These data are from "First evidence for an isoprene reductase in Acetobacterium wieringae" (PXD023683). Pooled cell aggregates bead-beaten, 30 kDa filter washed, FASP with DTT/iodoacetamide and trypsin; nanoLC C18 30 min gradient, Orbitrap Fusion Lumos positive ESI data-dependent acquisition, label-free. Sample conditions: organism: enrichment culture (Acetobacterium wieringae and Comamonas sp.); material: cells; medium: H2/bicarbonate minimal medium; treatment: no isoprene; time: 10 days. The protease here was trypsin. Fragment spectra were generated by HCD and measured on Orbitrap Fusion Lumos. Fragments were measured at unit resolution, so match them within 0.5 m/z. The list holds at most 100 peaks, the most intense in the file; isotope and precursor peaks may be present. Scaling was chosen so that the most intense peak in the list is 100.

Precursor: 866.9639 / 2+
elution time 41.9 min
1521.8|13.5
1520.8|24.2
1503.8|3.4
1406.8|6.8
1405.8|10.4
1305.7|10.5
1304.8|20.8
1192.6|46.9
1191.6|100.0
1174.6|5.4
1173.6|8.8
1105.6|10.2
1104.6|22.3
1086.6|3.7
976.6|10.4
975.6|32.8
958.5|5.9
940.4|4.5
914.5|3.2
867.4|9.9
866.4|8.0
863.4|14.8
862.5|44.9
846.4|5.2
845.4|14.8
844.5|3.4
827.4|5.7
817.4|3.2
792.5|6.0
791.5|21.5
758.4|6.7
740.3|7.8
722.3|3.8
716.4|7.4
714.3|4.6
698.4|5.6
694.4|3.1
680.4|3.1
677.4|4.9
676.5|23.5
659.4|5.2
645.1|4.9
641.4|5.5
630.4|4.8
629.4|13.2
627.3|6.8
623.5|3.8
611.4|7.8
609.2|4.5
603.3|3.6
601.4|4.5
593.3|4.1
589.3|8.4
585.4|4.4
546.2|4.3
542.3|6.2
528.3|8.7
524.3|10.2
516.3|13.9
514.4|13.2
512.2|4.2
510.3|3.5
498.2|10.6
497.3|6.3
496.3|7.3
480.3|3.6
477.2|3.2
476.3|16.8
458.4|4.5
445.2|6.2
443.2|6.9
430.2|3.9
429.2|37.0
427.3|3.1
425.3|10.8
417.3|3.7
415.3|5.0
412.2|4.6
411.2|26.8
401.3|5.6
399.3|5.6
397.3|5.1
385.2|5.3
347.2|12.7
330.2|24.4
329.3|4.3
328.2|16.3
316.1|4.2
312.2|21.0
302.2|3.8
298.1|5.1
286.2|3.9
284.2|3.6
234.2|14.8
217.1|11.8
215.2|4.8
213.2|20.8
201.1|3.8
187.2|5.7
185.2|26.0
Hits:
#1 VLDTISEIADSLEISK [near certain]
Modifications: none | Chemical formula: C75H129N17O29 | Theoretical neutral mass: 1731.9142 Da | Backbone bonds with an ion: 14 of 15 | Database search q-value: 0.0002 | Precursor neutral mass: 1731.913 Da | Residues whose order the peaks leave open: S15-K16
Peak annotations:
* 234.2 = y2
* 347.2 = y3
* 476.3 = y4
* 589.3 = y5
* 676.5 = y6
* 791.5 = y7
* 862.5 = y8
* 975.6 = y9
* 1104.6 = y10
* 1191.6 = y11
* 1304.8 = y12
* 1405.8 = y13
* 1520.8 = y14
* 817.4 = y15(2+)
* 213.2 = b2
* 328.2 = b3
* 429.2 = b4
* 542.3 = b5
* 629.4 = b6
* 758.4 = b7
* 217.1 = y2-NH3
* 330.2 = y3-NH3
* 458.4 = y4-H2O
* 659.4 = y6-NH3
* 844.5 = y8-H2O
* 845.4 = y8-NH3
* 958.5 = y9-NH3
* 1086.6 = y10-H2O
* 1173.6 = y11-H2O
* 1503.8 = y14-NH3
* 411.2 = b4-H2O
* 524.3 = b5-H2O
* 611.4 = b6-H2O
* 185.2 = a2
* 401.3 = a4
* 514.4 = a5
* 601.4 = a6
* 430.2 = b4 isotope
* 477.2 = y4 isotope
* 630.4 = b6 isotope
* 677.4 = y6 isotope
* 792.5 = y7 isotope
* 846.4 = y8-NH3 isotope
* 863.4 = y8 isotope
* 976.6 = y9 isotope
* 1105.6 = y10 isotope
* 1192.6 = y11 isotope
* 1305.7 = y12 isotope
* 1406.8 = y13 isotope
* 1521.8 = y14 isotope